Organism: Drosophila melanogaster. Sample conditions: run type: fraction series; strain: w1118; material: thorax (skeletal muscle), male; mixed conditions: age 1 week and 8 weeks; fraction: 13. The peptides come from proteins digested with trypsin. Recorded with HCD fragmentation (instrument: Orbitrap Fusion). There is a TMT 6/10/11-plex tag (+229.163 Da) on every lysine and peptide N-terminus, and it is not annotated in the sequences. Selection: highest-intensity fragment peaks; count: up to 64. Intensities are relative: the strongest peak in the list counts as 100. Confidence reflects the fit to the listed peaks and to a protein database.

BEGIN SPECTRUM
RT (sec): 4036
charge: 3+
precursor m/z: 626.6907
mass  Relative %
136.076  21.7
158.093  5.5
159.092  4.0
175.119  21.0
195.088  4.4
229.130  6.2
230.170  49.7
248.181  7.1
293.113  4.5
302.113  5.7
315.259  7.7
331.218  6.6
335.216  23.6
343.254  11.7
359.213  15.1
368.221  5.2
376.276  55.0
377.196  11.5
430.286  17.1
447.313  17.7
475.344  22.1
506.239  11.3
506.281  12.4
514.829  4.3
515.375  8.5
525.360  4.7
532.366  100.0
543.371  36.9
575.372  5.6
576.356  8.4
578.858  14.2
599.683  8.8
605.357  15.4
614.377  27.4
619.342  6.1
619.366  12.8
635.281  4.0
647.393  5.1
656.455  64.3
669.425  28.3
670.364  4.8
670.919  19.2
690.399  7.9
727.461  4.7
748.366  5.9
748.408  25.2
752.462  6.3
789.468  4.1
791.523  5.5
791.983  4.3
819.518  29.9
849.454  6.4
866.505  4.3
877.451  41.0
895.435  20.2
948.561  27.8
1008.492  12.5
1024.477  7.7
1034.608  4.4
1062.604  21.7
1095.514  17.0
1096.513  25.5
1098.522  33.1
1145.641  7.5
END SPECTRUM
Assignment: ISILYENM[Oxidation]HGVK
Probability correct: 0.99
Chemical formula: C79[13C]8H142N18[15N]2O23S
Error: +0.9 ppm
Bond coverage: 11 of 11
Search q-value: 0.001
Organism: Drosophila melanogaster
Precursor neutral mass: 1877.050 Da
Peak labels: 136.08 immonium Y; 195.09 int(HG); 230.17 tag ion; 293.11 int(YE); 315.26 a1; 335.22 y4^2+; 343.25 b1; 376.28 y1; 430.29 b2; 475.34 y2; 515.38 a3; 525.36 b3-18; 532.37 y3; 543.37 b3; 605.36 parent-64^3+; 656.46 b4; 669.43 y4; 752.46 y5-64; 791.52 a5; 819.52 b5; 866.51 y6-64; 948.56 b6; 1034.61 a7; 1062.60 b7; 1145.64 b8-64